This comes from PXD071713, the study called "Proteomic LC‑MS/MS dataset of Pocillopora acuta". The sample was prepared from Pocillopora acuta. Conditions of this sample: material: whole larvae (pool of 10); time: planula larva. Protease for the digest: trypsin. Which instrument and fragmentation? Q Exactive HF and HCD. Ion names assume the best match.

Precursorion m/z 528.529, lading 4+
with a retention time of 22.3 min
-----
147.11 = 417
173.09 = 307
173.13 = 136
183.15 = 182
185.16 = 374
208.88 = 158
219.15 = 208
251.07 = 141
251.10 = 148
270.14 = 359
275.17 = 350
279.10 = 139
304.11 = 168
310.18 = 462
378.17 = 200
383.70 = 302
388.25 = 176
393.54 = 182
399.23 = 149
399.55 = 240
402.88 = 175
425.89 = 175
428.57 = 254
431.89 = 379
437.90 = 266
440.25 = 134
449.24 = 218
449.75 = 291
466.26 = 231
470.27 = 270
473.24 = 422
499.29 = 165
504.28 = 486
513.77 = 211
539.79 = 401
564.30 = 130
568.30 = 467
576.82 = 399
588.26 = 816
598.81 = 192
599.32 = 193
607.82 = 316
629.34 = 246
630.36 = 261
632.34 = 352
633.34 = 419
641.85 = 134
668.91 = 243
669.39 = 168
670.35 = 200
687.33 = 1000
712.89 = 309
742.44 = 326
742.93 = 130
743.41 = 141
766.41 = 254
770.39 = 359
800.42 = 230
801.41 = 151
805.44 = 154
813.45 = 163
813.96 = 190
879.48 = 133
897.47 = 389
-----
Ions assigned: {"147.11": "y1 +K", "310.18": "y2 +Y", "473.24": "y3 +Y", "588.26": "y4 +D", "687.33": "y5 +V", "800.42": "y6 +L", "897.47": "y7 +P", "449.24": "y7++", "399.23": "b3 +RLE", "470.27": "b4 +A", "633.34": "b5 +Y", "770.39": "b6 +H", "449.75": "b7++ +K", "513.77": "b8++ +Q", "564.30": "b9++ +T", "607.82": "b10++ +S", "437.90": "b11+++ +P", "712.89": "b12++ +L", "598.81": "b10-H2O++", "251.10": "int. DY-CO", "279.10": "int. DY", "378.17": "int. VDY", "599.32": "b10-H2O++ isotope"}
Putative IDs:
* RLEAYHKQTSPLVDYYK | confident
Formula: C97H147N25O28 | Calculated monoisotopic mass: 2110.0847 Da | Bond coverage: 14 of 16 | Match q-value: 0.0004 | Order not shown by the fragments: R1-E3